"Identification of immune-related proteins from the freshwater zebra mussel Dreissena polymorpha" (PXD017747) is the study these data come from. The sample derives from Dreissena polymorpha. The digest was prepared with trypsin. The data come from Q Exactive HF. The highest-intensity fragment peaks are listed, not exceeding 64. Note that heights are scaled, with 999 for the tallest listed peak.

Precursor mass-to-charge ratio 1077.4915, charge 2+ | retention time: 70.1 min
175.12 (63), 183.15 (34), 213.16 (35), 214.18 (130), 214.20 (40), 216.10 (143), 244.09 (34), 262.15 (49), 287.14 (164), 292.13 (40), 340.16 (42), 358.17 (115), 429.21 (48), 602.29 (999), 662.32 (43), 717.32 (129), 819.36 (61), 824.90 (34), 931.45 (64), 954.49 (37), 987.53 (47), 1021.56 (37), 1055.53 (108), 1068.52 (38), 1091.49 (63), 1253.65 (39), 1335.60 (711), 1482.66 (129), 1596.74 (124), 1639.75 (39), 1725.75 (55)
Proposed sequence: SQAAAENFPFC[Carbamidomethyl]TIDPNESR
ID confidence: very likely, 90%
PTMs: carbamidomethylation on C11
Elemental formula: C91H136N26O33S
Theoretical neutral mass: 2152.9484 Da
Share of listed intensity explained: 81%
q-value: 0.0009
Protein match: Obg-like ATPase 1 (DPMN_128752, A0A9D4H1F8)
Protein's organism: Dreissena polymorpha
Residues whose order the peaks leave open: S1-Q2, P9-F10, T12-I13, P15-E17
What each peak is: 175.12 [y1] | 216.10 [b2] | 244.09 [internal EN] | 262.15 [y2] | 287.14 [b3] | 340.16 [b4-H2O] | 358.17 [b4] | 429.21 [b5] | 602.29 [y5] | 717.32 [y6] | 819.36 [b8] | 931.45 [y8] | 1091.49 [y9] | 1335.60 [y11] | 1482.66 [y12] | 1596.74 [y13] | 1725.75 [y14]